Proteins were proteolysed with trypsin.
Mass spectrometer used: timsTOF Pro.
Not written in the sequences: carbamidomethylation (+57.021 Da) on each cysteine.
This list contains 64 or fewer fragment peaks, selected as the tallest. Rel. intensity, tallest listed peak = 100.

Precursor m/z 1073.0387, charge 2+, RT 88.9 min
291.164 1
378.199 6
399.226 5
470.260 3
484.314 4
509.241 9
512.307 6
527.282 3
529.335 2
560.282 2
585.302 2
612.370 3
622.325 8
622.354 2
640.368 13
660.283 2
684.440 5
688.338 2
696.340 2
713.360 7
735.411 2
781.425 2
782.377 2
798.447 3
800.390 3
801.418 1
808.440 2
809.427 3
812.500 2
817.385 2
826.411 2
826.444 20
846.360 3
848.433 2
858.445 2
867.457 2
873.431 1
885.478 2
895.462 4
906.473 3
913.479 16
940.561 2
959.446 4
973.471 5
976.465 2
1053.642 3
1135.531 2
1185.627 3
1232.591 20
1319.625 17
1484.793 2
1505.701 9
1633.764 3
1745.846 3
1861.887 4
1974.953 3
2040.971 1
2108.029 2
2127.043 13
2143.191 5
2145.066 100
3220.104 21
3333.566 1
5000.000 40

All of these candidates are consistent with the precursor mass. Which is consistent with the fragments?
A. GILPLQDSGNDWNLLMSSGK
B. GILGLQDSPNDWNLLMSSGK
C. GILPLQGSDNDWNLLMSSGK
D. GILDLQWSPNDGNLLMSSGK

D fits best.

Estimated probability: 99%
Assigned peaks:
291.164,y3
378.199,y4
399.226,b4
470.260,internal LDLQ
484.314,a5
509.241,y5
512.307,b5
612.370,a6
622.325,y6
622.354,b6-H2O
640.368,b6
735.411,y7
798.447,a7
808.440,b7-H2O
809.427,b7-NH3
817.385,y15^2
826.444,b7
885.478,a8
895.462,b8-H2O
906.473,y9
913.479,b8
1135.531,y11
1232.591,y12
1319.625,y13
1505.701,y14
1633.764,y15
1861.887,y17
1974.953,y18
2145.066,prec